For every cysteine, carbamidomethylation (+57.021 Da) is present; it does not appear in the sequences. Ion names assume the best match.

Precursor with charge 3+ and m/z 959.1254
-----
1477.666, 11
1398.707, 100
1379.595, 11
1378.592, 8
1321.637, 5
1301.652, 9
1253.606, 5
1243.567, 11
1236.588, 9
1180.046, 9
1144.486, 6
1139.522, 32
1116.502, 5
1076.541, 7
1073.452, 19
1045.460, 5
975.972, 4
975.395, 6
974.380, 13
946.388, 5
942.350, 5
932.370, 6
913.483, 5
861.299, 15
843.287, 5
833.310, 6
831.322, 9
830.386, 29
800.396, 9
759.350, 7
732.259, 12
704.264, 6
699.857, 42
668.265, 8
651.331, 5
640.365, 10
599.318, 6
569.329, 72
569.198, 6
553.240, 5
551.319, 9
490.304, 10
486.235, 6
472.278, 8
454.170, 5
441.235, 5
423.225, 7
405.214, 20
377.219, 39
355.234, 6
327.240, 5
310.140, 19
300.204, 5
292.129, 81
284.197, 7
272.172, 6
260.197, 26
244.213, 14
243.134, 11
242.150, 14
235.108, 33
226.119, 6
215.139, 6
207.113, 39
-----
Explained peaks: 1398.707 y(12); 292.129 b(3); 569.329 y(5); 699.857 y(12)(2+); 377.219 a(4); 207.113 a(2); 235.108 b(2); 260.197 y(2); 405.214 b(4); 310.140 int(PPD); 242.150 int(AGL); 1379.595 b(12)+i; 243.134 int(LE); 1477.666 b(13); 640.365 y(6); 551.319 y(5)-18; 800.396 y(7); 1301.652 y(11); 1378.592 b(12); 472.278 y(4); 1076.541 y(9); 284.197 int(GLL); 759.350 int(PPQYLC); 423.225 int(PPDI); 355.234 int(AGLL); 215.139 int(LE-28); 226.119 int(PQ); 486.235 int(PPQY); 599.318 int(PPQYL); 913.483 y(8); 651.331 y(11)(2+); 454.170 int(SDNH); 975.972 y(17)(2+)
Suggested sequence: YAGLLEYDSDNHVPPQYLCAPPDIK (high, 99%)
Chemical formula: C130H191N31O41S | Theoretical neutral mass: 2874.3534 Da | Bond coverage: 14 of 24 | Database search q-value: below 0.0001 | Protein: phosphoglycerate mutase (2,3-diphosphoglycerate-independent) (EHI_050940, C4LTW4) | Location: 325-349 | Species: Entamoeba histolytica | Neutral mass: 2874.354 Da

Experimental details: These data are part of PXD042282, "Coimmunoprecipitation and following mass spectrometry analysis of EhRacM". The sample material stems from Entamoeba histolytica HM-1:IMSS. Enzymatic digestion was performed using trypsin. Run on Orbitrap Fusion Lumos.